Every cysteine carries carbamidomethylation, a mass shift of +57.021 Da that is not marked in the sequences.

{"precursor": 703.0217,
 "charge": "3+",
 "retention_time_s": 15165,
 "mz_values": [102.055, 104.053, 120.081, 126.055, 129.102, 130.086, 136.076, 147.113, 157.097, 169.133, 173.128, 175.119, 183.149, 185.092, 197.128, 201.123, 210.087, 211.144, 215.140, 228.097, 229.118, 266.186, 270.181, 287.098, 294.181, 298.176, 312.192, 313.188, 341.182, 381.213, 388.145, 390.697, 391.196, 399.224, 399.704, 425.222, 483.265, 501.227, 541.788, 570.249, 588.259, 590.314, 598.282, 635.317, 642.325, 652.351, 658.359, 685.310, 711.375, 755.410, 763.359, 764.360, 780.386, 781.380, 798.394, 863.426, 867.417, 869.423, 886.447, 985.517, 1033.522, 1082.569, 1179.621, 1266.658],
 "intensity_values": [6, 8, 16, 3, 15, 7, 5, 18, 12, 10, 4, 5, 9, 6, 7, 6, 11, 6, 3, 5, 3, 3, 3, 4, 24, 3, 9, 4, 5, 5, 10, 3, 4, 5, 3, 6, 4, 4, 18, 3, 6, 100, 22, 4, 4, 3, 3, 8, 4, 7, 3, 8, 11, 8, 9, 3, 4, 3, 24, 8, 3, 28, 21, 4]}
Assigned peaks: y1 = 147.113 | y2 = 294.181 | y3 = 425.222 | y5 = 652.351 | y7 = 886.447 | y8 = 985.517 | y9 = 1082.569 | y9^2+ = 541.788 | y10 = 1179.621 | y10^2+ = 590.314 | y11 = 1266.658 | b2 = 228.097 | b3 = 341.182 | y1-18 = 129.102 | y1-17 = 130.086 | y5-17 = 635.317 | y7-17 = 869.423 | b2-18 = 210.087 | a3 = 313.188 | int SP-28 = 157.097 | int PV-28 = 169.133 | int LS-28 = 173.128 | int PI-28 = 183.149 | int SP = 185.092 | int PV = 197.128 | int LS = 201.123 | int PI = 211.144 | int IT = 215.140 | int DL = 229.118 | int GND = 287.098 | int LSP = 298.176 | int PIT = 312.192 | int SPPV = 381.213 | int TGND = 388.145 | int PITGND = 598.282 | int PPVSFN = 642.325 | int PVSFNL = 658.359 | imm M = 104.053 | imm F = 120.081
Best candidate: (+43.01)-SPITGNDLSPPVSFNLMFK (0.99)
Mods: carbamylation on the N-terminus
Precursor mass error: -1.1 ppm
Bonds covered: 11 of 18
Order not fixed by the main ion series: S1-P2, T4-L8, S13-F14, N15-L16

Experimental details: The sample was taken from Homo sapiens. Sample details: material: cell line; strain: TYKNUCP. Proteins were digested with trypsin. Peptide fragmentation: HCD.